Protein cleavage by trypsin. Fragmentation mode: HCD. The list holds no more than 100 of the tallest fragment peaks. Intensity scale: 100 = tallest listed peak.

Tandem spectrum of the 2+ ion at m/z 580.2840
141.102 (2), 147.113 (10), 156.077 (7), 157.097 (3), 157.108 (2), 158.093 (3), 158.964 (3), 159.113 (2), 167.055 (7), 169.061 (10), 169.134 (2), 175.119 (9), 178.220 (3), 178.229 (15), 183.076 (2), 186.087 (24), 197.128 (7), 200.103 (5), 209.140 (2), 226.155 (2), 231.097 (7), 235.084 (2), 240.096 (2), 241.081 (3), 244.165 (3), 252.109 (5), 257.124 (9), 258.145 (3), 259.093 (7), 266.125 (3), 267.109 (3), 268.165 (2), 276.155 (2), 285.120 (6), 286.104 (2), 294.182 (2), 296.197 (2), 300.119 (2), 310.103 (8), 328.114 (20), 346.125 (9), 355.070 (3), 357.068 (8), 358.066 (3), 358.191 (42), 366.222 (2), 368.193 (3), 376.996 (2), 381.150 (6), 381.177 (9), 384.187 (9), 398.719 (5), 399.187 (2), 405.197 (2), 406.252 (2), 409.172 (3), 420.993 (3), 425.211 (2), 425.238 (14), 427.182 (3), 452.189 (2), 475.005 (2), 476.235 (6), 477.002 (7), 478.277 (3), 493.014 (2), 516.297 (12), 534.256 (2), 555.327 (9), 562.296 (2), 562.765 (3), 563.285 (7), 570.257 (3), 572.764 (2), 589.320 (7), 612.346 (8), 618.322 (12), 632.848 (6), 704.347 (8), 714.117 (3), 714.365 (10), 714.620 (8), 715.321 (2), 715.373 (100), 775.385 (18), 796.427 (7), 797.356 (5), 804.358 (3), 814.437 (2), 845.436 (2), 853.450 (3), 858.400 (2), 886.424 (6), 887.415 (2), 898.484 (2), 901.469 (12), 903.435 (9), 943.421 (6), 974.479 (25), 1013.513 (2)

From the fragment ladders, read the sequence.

The precursor is at m/z 580.2840, its charge is 2+, and its neutral mass is 1158.553 Da.

y ladder as read from the C-terminus, with water plus a proton (19.018) as the base:
y1 147.113: +128.095 = K
y2 276.155: +129.042 = E
y3 405.197: +129.042 = a gap consistent with E
y4 476.235: +71.038 = A
y5 589.320: +113.085 = L/I
y6 704.347: +115.027 = D
y7 775.385: +71.038 = A
y8 903.435: +128.050 = Q
y9 974.479: +71.044 = A
Whole peptide (MH+) minus the last y ion: 185.08 = possibly A + N, or G + Q (order not shown)

b series read N-terminus first; origin at a proton (1.007):
b2 186.087: +185.080 = possibly A + N, or G + Q (order not shown)
b3 257.124: +71.037 = A

Combined: (185.080 Da)AQADLA(129.042 Da)EK. These steps give only the mass of each gap. Each L may be isoleucine.

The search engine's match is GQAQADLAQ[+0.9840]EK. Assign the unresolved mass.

GQ accounts for the 185.080 gap (calc. 185.080).
Q[+0.9840] accounts for the 129.042 gap (calc. 129.043).
Calculated mass 1158.552 Da; observed 1158.553 Da.

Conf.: confident, 99%
Ion assignments: 147.113 (y1), 158.093 (a2), 169.061 (b2-NH3), 186.087 (b2), 240.096 (b3-NH3), 257.124 (b3), 258.145 (y2-H2O), 276.155 (y2), 405.197 (y3), 476.235 (y4), 589.320 (y5), 704.347 (y6), 775.385 (y7), 903.435 (y8), 974.479 (y9)